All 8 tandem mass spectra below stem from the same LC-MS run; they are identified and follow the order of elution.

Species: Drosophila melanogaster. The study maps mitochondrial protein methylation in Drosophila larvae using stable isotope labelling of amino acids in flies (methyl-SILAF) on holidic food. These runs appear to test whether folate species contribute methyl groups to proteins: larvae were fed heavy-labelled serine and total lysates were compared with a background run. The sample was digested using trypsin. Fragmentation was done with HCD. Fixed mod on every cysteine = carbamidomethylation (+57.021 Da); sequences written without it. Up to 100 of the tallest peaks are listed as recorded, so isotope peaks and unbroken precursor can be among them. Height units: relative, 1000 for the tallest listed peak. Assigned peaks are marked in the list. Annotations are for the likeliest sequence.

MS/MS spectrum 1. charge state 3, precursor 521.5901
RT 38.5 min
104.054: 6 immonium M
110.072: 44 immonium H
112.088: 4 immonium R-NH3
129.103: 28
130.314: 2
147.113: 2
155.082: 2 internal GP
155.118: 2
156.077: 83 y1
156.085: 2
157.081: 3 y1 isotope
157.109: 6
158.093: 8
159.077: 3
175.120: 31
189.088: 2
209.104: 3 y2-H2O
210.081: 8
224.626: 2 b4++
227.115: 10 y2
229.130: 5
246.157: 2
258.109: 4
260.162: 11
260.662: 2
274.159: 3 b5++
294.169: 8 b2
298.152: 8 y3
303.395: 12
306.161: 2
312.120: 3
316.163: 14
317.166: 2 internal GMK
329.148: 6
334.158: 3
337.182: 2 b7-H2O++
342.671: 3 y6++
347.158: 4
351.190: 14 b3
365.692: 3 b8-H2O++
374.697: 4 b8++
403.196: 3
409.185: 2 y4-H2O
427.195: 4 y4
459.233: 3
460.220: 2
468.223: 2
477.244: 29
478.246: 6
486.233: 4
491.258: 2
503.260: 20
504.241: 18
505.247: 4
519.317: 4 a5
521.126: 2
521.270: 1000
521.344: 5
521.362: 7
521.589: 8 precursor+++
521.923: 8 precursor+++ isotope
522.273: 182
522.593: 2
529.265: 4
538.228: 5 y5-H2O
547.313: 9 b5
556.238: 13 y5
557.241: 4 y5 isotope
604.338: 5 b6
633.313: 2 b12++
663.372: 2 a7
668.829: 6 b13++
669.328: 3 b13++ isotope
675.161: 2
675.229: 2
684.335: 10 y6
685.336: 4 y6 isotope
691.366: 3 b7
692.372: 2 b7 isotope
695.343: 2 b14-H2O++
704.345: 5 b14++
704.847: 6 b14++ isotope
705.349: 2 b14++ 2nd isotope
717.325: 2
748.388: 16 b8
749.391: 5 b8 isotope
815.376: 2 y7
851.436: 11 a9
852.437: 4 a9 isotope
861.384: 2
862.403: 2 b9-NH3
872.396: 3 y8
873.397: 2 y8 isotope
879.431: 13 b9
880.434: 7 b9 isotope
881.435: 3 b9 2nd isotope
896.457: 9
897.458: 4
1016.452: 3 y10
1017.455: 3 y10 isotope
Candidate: RHGPVGSGMKEEAAH
Reliability: confident
Calculated mass: 1561.7420 Da
Precursor error: +4.2 ppm
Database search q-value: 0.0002

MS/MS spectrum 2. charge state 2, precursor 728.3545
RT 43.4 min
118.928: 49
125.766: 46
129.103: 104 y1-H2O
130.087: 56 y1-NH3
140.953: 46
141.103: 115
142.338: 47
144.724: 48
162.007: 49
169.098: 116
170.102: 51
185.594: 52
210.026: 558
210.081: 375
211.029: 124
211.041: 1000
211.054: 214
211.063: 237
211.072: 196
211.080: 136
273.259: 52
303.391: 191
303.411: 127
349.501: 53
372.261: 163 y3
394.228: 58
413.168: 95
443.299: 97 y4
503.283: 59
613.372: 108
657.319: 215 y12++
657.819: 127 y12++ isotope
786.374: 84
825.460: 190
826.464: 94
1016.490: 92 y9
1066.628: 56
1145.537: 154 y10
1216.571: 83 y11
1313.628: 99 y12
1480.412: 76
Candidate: AAPAEDEEEAAPKK
Reliability: fairly confident
Calculated mass: 1454.6889 Da
Precursor error: +3.8 ppm
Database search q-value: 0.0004

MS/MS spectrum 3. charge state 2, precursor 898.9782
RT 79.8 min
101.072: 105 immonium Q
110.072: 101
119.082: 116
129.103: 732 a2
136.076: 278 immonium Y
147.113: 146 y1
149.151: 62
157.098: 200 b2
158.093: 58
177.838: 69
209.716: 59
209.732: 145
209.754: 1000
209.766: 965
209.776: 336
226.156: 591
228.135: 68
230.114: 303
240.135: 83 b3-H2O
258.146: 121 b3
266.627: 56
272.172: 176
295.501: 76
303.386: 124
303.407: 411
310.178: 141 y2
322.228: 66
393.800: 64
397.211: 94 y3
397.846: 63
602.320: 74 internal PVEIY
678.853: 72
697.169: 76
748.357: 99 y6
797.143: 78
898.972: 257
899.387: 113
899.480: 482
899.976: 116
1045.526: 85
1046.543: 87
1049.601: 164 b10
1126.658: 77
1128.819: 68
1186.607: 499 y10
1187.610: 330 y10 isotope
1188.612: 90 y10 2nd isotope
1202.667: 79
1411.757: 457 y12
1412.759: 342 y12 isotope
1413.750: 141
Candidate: GVTQPKPVEIYSTSYK
Reliability: confident
Calculated mass: 1795.9356 Da
Precursor error: +3.5 ppm
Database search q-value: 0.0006

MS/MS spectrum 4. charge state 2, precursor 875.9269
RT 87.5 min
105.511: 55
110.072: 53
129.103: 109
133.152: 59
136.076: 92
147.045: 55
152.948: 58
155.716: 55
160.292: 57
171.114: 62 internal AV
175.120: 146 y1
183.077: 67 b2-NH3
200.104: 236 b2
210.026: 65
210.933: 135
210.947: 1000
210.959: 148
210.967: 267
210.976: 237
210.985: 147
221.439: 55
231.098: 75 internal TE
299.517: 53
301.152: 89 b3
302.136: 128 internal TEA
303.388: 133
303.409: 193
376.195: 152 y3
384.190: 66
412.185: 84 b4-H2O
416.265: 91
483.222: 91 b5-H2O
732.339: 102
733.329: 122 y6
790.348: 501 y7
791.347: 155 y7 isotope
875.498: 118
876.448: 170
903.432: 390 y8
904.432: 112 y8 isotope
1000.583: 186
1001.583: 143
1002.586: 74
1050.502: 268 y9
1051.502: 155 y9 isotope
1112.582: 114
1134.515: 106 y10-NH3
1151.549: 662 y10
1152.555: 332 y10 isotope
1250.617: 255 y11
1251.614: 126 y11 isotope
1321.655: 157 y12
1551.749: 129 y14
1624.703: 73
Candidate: AQTEAVTFLGNQDSNR
Reliability: confident
Calculated mass: 1749.8282 Da
Precursor error: +6.3 ppm
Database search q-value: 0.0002

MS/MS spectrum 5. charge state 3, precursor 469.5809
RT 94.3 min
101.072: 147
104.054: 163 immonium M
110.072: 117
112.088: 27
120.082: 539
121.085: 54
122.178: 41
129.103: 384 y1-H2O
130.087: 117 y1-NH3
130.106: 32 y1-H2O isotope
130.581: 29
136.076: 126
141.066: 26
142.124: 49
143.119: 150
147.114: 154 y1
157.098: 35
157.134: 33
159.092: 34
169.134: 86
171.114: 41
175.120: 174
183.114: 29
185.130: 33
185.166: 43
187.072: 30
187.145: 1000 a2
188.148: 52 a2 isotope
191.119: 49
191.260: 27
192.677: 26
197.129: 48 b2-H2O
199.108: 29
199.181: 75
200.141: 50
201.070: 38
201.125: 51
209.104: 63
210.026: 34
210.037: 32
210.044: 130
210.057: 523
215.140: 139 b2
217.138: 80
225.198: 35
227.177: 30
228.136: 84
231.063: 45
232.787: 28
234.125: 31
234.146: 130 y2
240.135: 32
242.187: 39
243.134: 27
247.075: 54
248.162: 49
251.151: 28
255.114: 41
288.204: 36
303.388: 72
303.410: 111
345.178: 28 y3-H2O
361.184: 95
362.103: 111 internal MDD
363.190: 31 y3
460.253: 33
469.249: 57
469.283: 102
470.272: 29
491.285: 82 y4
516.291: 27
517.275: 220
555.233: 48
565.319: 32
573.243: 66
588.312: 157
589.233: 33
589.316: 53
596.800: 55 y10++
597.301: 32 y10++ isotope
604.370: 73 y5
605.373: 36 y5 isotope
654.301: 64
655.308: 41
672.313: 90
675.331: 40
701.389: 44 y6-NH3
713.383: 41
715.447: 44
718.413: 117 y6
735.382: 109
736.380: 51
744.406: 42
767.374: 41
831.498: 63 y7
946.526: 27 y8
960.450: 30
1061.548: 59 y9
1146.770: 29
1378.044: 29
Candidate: TLMDDLNIKESK
Reliability: confident
Calculated mass: 1405.7123 Da
Precursor error: +6.1 ppm
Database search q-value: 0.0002

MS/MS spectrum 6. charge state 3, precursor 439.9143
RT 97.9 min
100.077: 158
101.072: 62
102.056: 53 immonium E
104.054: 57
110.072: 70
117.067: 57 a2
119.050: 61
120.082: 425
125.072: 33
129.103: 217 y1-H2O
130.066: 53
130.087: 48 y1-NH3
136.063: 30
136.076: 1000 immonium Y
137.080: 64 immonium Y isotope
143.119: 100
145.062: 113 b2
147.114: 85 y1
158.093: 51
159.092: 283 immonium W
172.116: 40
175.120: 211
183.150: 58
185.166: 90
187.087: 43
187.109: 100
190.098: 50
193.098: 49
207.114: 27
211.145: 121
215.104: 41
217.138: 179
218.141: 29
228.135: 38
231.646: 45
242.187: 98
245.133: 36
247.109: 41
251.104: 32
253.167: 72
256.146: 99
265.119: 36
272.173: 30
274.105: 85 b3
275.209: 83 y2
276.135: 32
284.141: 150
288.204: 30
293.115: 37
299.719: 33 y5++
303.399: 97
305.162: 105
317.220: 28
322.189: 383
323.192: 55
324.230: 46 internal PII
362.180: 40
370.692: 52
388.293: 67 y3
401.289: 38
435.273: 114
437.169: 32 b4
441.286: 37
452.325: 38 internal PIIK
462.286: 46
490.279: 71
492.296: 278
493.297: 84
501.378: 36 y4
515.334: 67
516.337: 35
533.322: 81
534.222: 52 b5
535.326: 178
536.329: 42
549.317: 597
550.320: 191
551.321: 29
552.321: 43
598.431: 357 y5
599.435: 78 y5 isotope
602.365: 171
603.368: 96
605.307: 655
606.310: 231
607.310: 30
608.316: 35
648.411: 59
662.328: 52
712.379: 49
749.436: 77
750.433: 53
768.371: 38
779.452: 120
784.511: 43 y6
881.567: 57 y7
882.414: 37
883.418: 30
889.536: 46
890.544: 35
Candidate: SGEYPWPIIKK
Reliability: confident
Calculated mass: 1316.7129 Da
Precursor error: +6.2 ppm
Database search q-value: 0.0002
Probably mixed in: LRGYDYGGIFR, 3+, precursor 439.57. Ions: y1 175.120, y2 322.189, y3 435.273, b4 490.279, y4 492.296, y5 549.317, b5 605.307, y6 712.379, b6 768.371, b8 882.414

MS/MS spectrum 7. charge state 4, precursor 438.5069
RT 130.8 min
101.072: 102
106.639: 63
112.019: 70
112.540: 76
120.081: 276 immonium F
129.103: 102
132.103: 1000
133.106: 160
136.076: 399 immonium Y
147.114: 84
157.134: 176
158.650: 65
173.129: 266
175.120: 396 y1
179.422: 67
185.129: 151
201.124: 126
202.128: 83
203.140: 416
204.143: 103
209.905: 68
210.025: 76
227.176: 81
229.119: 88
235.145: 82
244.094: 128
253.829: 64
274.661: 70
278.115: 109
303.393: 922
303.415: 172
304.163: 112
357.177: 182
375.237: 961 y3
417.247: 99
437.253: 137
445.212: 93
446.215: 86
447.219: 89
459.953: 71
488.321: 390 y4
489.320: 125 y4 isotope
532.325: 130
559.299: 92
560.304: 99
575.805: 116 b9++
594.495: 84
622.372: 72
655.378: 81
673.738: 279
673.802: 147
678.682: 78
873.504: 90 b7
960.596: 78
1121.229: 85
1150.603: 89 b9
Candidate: KNRFEVVYNLLSLR
Reliability: fairly confident
Calculated mass: 1749.9890 Da
Precursor error: +5.4 ppm
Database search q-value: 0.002

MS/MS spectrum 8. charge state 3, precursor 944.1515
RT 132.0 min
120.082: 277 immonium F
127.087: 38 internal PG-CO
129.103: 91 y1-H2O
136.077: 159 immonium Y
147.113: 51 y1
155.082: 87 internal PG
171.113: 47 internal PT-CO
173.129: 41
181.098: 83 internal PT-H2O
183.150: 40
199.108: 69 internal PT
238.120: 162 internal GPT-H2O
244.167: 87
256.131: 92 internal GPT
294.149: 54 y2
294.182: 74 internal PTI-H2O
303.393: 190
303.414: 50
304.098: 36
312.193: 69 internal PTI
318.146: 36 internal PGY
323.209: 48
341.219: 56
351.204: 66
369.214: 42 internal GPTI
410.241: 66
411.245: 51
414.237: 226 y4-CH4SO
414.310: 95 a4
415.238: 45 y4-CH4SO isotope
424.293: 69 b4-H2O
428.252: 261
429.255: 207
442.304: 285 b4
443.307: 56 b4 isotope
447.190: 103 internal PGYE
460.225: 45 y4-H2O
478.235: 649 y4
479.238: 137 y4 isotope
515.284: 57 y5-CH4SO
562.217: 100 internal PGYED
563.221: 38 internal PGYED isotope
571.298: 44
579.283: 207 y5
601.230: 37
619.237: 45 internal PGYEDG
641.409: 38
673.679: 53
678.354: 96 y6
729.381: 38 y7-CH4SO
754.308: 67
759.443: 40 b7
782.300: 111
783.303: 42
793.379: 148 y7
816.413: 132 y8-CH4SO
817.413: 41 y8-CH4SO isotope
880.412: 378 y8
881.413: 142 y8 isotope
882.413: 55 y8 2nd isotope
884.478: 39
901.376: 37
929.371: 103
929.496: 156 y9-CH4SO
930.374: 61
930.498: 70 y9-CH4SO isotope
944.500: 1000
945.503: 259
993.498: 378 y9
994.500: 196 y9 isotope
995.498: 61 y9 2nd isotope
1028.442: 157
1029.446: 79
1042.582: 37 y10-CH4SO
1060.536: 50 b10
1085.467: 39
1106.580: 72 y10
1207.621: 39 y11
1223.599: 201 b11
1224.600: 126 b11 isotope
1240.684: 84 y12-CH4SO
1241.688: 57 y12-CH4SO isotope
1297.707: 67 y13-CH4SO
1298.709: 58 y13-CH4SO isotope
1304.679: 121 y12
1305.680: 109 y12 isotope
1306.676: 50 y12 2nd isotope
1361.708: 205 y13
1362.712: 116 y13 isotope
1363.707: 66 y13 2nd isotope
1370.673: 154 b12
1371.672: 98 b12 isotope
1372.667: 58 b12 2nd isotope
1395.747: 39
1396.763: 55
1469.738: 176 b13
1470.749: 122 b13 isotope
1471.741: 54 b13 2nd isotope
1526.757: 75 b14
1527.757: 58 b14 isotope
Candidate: KITVPGYEDGYFVGPTILSDVTPSM(ox)K
Reliability: confident
Calculated mass: 2829.4146 Da
Precursor error: +6.4 ppm
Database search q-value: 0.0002